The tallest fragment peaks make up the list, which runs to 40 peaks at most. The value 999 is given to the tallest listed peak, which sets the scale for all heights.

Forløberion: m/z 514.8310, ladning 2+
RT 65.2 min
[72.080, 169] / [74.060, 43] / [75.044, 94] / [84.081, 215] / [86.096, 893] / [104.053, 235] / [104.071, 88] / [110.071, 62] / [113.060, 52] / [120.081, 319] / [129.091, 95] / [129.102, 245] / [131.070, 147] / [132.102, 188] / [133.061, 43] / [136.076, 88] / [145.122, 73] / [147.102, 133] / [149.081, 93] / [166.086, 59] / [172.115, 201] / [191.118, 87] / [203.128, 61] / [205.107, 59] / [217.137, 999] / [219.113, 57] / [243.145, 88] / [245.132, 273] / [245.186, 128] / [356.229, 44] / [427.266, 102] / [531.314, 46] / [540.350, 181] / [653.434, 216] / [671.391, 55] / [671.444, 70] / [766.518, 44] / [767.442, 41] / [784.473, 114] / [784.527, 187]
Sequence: MILNKALLL
Confidence in the match: 99%
Lower-ranked matches: none in contention
Modifications: none; Molecular formula: C48H89N11O11S; Precursor mass error: +1.0 ppm; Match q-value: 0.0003; From protein: HLA class II histocompatibility antigen, DQ alpha 2 chain (HLA-DQA2, P01906); Protein's organism: Homo sapiens; Neutral mass: 1027.647 Da; Residues the ladder does not order: M1-I2, N4-A6
Assignments:
a2	217.14
imm(L/I)	86.10
b2	245.13
imm(M)	104.05
imm(K-NH3)	84.08
y1	132.10
y7	784.53
y2	245.19
b7	784.47
int(LNKA)	427.27
int(NK)	243.15
y6	671.44
b6	671.39
int(LNK)	356.23
b7-NH3	767.44

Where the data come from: Species listed for the study: Homo sapiens and Human immunodeficiency virus 1. Sample conditions: strain: CD4.221-C*12:02; material: B lymphoblastoid cells; treatment: HIV-1 NL4-3 PolV472A infection; genotype: virus Pol V472A mutant; time: 3 days post infection; extract: HLA class I peptides (W6/32 immunoprecipitation); fraction: even fraction pool. Was there a digestion step? No, the peptides were measured without protease treatment. Acquired on Q Exactive HF.